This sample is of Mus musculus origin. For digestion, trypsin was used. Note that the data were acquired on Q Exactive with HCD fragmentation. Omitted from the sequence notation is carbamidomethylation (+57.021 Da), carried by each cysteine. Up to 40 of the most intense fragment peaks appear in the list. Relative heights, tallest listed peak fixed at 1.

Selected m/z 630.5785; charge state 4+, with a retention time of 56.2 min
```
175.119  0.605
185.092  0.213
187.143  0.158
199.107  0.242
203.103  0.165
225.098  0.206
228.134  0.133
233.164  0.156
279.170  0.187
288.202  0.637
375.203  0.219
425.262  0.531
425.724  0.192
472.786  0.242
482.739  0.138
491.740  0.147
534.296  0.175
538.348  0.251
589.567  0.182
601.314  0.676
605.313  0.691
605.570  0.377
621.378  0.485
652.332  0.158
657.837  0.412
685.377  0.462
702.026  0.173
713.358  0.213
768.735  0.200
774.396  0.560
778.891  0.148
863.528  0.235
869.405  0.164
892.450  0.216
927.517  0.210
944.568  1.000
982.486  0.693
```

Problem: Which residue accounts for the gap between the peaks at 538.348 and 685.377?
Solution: Observed 147.029, residue mass 147.035, matched to methionine (M) with oxidation.

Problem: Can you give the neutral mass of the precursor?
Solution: It is 2518.285 Da, since (m/z − 1.00728) × 4 gives that value.

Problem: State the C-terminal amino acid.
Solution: Arginine [R].

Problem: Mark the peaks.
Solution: {"175.119": "y(1)", "288.202": "y(2)", "425.262": "y(3)", "538.348": "y(4)", "685.377": "y(5)", "927.517": "y(6)", "657.837": "y(9)++", "778.891": "y(11)++", "892.450": "y(13)++", "774.396": "y(18)+++", "605.313": "y(19)++++", "199.107": "b(2)", "425.724": "b(8)++", "621.378": "y(5)-CH4SO", "713.358": "y(10)-NH3++", "982.486": "b(16)-H2O++", "185.092": "internal PS", "225.098": "internal SH", "228.134": "internal LN", "605.570": "y(19)++++ M+1"}

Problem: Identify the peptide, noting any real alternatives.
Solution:
  TPSLSHLNLNQNCLK(+114.04)M(+15.99)LHIR - almost certain, 99%